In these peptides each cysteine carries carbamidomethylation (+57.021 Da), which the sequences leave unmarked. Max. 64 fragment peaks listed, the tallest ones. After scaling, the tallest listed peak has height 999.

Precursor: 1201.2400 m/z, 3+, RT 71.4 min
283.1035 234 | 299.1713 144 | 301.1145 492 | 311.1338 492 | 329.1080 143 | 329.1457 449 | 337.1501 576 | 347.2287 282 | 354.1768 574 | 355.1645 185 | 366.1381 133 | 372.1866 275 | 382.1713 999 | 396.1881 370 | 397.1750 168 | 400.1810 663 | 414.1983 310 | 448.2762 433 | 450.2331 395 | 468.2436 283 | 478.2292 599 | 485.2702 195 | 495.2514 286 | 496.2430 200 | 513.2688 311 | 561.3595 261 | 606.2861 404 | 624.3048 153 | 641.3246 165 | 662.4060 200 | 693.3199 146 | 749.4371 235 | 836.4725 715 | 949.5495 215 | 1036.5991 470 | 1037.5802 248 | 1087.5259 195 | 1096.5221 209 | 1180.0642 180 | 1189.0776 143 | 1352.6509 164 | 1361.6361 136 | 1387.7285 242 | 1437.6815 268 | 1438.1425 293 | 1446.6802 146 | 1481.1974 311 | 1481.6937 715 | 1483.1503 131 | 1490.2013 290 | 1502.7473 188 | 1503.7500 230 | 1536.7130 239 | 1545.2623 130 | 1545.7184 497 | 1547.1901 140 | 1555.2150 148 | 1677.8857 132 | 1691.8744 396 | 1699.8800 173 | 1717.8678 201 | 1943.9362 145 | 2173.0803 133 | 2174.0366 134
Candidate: no peptide assigned
Observed mass: 3600.698 Da

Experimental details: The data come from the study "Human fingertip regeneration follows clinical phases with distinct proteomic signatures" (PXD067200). This sample is of Homo sapiens origin. Recorded for this sample: material: wound fluid; clinical group: fingertip amputation wound; treatment: silicone finger cap. The protease here was trypsin. The data come from Q Exactive HF.